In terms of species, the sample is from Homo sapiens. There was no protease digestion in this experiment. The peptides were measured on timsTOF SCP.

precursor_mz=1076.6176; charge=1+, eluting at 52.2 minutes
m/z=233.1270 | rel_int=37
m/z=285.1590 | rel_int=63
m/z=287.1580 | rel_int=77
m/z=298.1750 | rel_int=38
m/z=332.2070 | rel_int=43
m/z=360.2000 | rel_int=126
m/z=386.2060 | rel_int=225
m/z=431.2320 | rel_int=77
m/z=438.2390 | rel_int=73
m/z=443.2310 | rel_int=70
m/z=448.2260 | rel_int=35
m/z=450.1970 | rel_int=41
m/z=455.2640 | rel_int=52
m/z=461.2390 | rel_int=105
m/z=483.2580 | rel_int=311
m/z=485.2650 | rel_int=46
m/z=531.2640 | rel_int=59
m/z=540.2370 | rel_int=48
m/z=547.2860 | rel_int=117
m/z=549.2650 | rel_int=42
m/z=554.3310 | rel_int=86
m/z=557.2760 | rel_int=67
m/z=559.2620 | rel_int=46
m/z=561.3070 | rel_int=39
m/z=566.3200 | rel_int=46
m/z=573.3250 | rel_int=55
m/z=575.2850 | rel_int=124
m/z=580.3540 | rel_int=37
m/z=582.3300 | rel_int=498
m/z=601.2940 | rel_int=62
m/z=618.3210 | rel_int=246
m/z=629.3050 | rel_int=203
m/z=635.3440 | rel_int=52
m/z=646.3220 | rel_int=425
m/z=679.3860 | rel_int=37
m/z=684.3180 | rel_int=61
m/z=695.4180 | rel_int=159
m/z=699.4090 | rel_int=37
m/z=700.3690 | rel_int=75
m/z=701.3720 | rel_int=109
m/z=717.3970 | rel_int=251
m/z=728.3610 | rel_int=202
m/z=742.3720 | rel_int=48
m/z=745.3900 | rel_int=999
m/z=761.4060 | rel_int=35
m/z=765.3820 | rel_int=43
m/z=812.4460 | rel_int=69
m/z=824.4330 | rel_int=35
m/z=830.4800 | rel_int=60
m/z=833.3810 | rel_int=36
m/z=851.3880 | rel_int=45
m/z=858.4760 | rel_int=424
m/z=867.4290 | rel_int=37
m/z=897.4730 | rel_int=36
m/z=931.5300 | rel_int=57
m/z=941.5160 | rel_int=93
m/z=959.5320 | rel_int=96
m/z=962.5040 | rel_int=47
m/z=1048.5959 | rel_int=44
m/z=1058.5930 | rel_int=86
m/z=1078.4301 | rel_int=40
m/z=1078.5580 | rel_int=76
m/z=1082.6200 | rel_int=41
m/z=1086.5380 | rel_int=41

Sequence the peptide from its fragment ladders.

In neutral form, the 1+ precursor at m/z 1076.6176 has a mass of 1075.610 Da.

b series | from N-terminus | start H+ (1.007):
b 360.2000: +359.1927 = unidentified residues
b 461.2390: +101.0390 = T
b 575.2850: +114.0460 = N
b 646.3220: +71.0370 = A
b 745.3900: +99.0680 = V
b 858.4760: +113.0860 = L/I
b 959.5320: +101.0560 = T
MH+ minus water minus the last b ion: 99.08 = V

The steps fix {359.1927}TNAVLTV, where a mass stands for residues that they leave open. L stands for leucine or isoleucine, which have the same mass.

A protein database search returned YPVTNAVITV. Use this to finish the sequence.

359.1927 = YPV (calculated 359.185)
Its calculated mass is 1075.591 Da, and the precursor gives 1075.610.

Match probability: 99%
Marked peaks:
- a(2)+, 233.1270
- int(NAV), 285.1590
- int(PVT), 298.1750
- b(3)+, 360.2000
- int(VTNA), 386.2060
- b(4)+, 461.2390
- int(PVTNA), 483.2580
- a(5)+, 547.2860
- b(5)-H2O+, 557.2760
- b(5)+, 575.2850
- int(PVTNAV), 582.3300
- a(6)+, 618.3210
- b(6)-NH3+, 629.3050
- b(6)+, 646.3220
- y(7)-H2O+, 699.4090
- y(7)-NH3+, 700.3690
- y(7)+, 717.3970
- b(7)-NH3+, 728.3610
- b(7)+, 745.3900
- a(8)+, 830.4800
- b(8)+, 858.4760
- a(9)+, 931.5300
- b(9)-H2O+, 941.5160
- b(9)+, 959.5320
- p-H2O+, 1058.5930